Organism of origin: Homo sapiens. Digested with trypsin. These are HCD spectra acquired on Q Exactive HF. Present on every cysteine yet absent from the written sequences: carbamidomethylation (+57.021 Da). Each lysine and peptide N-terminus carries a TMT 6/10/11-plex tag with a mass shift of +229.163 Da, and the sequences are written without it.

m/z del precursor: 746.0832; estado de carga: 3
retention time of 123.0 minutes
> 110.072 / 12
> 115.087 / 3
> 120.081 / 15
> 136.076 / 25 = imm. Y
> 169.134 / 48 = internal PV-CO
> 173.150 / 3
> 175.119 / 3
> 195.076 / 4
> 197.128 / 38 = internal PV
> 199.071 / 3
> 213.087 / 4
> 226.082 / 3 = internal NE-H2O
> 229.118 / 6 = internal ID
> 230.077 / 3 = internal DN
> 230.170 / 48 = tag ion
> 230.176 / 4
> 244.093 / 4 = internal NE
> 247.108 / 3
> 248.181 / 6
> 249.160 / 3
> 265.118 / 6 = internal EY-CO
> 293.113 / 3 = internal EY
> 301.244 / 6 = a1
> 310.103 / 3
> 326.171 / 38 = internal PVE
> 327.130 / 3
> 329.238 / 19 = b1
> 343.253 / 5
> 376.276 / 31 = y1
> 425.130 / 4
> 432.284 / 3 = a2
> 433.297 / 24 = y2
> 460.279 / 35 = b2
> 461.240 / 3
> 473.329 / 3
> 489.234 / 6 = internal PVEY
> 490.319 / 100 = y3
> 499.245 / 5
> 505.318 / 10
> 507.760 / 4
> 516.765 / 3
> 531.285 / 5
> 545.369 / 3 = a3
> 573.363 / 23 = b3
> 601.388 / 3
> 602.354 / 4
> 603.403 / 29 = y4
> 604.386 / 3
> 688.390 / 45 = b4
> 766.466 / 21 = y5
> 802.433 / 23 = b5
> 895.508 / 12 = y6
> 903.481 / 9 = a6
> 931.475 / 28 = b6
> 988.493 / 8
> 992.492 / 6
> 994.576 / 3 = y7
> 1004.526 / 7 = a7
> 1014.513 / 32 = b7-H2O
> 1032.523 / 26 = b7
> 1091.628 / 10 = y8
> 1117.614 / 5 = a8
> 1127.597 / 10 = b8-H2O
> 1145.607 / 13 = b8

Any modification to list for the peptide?
Modifications to report: none.

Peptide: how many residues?
Its length is 16 residues.

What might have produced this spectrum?
1. VMIDNETLPVEYLGGK (prob. 0.99)